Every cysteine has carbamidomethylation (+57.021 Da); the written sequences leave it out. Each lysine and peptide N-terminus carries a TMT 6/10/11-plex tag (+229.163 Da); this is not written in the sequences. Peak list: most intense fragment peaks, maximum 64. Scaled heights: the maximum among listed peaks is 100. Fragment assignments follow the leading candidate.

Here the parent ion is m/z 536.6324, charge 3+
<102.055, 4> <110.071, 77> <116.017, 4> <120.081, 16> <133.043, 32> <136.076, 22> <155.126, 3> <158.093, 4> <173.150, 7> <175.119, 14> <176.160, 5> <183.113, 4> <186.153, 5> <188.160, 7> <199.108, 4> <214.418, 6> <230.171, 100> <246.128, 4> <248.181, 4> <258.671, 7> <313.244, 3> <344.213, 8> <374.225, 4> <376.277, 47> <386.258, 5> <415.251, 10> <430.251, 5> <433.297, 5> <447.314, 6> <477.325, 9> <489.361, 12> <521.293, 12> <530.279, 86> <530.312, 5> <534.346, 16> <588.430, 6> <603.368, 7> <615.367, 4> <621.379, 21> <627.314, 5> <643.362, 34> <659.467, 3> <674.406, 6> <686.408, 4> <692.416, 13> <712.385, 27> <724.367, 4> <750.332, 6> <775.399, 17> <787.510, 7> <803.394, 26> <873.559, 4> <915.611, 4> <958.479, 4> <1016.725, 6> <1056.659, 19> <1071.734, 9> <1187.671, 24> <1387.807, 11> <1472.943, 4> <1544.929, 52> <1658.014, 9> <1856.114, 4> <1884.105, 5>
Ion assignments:
376.277  y1+
477.325  y2+
534.346  y3+
621.379  y4+
692.416  y5+
344.213  b1+
415.251  b2+
530.279  b3+
643.362  b4+
803.394  b5+
258.671  y3-H2O++
603.368  y4-H2O+
674.406  y5-H2O+
615.367  a4+
775.399  a5+
133.043  imm C(cam)
230.171  intact tag
Proposed sequence: NADLCIASGTK
Conf.: 0.99
Modifications: only the fixed ones; Mass error: -0.0 ppm; Matched intensity: 49%; Backbone bonds with an ion: 10 of 10; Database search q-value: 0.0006; Taxon: Homo sapiens; Residues whose order the peaks leave open: none

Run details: Taxon: Homo sapiens. Experimental condition: strain: iPSC line with NKX2-1 GFP and SFTPC tdTomato reporters; material: iPSC-derived alveolar epithelial type 2 cells; genotype: doxycycline-inducible KRAS G12D in AAVS1; extract: whole proteome; tmt mix: doxycycline vs vehicle. The peptides result from digestion with trypsin. Acquisition instrument: Q Exactive HF-X. The software merged each recognised isotope cluster into one peak at charge 1.